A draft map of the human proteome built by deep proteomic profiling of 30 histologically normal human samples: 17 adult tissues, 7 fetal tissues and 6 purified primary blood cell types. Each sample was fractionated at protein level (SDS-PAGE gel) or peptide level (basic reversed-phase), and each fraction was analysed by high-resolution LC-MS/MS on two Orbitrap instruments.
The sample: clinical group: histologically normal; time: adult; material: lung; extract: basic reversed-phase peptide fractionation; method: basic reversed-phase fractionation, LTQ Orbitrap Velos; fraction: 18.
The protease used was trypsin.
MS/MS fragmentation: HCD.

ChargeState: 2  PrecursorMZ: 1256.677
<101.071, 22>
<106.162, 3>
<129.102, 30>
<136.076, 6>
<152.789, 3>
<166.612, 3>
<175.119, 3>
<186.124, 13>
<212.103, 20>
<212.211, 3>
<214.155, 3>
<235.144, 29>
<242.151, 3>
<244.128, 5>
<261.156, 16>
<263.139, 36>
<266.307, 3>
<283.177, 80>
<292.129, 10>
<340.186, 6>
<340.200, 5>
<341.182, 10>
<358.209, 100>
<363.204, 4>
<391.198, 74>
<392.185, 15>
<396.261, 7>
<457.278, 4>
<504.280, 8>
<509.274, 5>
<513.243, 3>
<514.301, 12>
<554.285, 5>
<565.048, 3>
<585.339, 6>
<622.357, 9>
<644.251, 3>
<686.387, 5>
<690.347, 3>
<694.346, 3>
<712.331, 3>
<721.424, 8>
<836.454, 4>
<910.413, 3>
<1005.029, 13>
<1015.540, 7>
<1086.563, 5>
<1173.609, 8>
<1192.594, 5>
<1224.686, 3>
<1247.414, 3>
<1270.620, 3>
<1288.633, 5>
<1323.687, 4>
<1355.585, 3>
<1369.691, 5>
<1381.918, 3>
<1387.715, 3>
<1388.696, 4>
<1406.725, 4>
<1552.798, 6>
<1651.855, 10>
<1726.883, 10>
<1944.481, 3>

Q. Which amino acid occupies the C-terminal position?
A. It is lysine (K).

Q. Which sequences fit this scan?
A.
1) VYQIPGKPEIVDSASELTAGVPNK	99%

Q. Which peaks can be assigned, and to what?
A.
101.071: immonium Q
129.102: y1-H2O
136.076: immonium Y
186.124: internal GK
212.103: internal PN
214.155: internal QI-CO
235.144: a2
242.151: internal QI
244.128: y2-NH3
261.156: y2
263.139: b2
283.177: internal PGK
292.129: internal YQ
340.186: internal PEI
340.200: y3-H2O
341.182: y3-NH3
358.209: y3
363.204: a3
391.198: b3
396.261: internal IPGK
457.278: y4
504.280: b4
509.274: internal PGKPE
514.301: y5
554.285: internal PEIVD
585.339: y6
622.357: internal PGKPEI
686.387: y7
694.346: y14^2
1005.029: y20^2
1015.540: y10
1086.563: y11
1173.609: y12
1224.686: b11
1270.620: y13-H2O
1288.633: y13
1369.691: y14-H2O
1387.715: y14
1726.883: y17

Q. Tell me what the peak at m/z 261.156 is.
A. m/z 261.156 is y2: the last 2 residues (NK), charge 1+.